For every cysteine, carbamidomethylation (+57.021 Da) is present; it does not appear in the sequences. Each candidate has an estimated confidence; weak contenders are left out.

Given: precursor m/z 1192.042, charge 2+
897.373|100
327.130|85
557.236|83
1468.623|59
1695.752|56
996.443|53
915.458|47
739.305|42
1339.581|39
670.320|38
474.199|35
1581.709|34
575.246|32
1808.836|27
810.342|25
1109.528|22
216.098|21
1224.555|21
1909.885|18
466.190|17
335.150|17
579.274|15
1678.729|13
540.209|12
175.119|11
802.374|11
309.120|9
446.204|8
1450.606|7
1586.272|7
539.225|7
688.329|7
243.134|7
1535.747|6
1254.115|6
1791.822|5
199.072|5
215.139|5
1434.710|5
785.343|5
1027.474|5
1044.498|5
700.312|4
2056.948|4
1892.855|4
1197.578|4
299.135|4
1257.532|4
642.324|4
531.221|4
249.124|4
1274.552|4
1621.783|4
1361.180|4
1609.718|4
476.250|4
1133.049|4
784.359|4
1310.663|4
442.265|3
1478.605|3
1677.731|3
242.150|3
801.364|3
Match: (+26)-DGQFTLNLEDDIVSACLMCR (prob. 0.70)
Explained peaks:
ion	m/z
y1	175.119
b2	199.072
int TL	215.139
int LE	243.134
int FT	249.124
a3	299.135
b3-18	309.120
b3	327.130
y2	335.150
int TLNL	442.265
a4	446.204
y3	466.190
b4	474.199
int FTLN	476.250
b5-18	557.236
b5	575.246
y4	579.274
b6-18	670.320
b6	688.329
y5	739.305
b7-18	784.359
b7-17	785.343
b7	802.374
y6	810.342
y7	897.373
b8	915.458
y8	996.443
b9-17	1027.474
b9	1044.498
y9	1109.528
y10	1224.555
b11-17	1257.532
b11	1274.552
y11	1339.581
y12-18	1450.606
y12	1468.623
y13	1581.709
y14-18	1677.731
y14-17	1678.729
y14	1695.752
y15-17	1791.822
y15	1808.836
y16-17	1892.855
y16	1909.885
y17	2056.948

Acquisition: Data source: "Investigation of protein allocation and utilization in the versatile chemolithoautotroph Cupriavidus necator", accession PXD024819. The sample comes from Cupriavidus necator H16. Bead-beating lysis in urea/TEAB, DTT reduction, chloroacetamide alkylation, Lys-C and trypsin digestion, SPE cleanup; nanoLC C18 (50 cm) 90 min gradient on Q Exactive HF, data-dependent top-8 acquisition, label-free. Recorded for this sample: strain: H16 (DSM 428); genome: GCA_000009285.2; material: whole cells; setting: chemostat steady state; medium: minimal medium, ammonium limitation (fructose carbon source); dilution rate: 0.25 per hour. Digested with trypsin. Note that the data were acquired on Q Exactive HF with HCD fragmentation.